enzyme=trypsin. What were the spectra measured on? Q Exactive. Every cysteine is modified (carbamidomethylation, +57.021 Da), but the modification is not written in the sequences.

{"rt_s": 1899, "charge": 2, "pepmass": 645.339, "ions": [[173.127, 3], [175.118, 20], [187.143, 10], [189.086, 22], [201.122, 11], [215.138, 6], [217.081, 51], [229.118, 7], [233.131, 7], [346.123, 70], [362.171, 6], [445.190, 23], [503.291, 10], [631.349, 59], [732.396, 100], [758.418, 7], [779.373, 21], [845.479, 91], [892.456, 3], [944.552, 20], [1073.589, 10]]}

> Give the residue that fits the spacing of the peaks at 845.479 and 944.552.
Peak-to-peak difference 99.073; matches valine (V), residue mass 99.068.

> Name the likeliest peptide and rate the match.
SEEVLTGASQLR (near certain)

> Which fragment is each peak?
732.396  y7
845.479  y8
346.123  b3
631.349  y6
217.081  b2
445.190  b4
189.086  a2
175.118  y1
944.552  y9
201.122  internal EV-CO
503.291  y4
1073.589  y10
187.143  internal LT-CO
229.118  internal EV
215.138  internal LT

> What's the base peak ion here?
The annotation at m/z 732.396 is y7, which stands for the last 7 residues (TGASQLR), charge 1+.

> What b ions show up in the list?
b2, b3 and b4.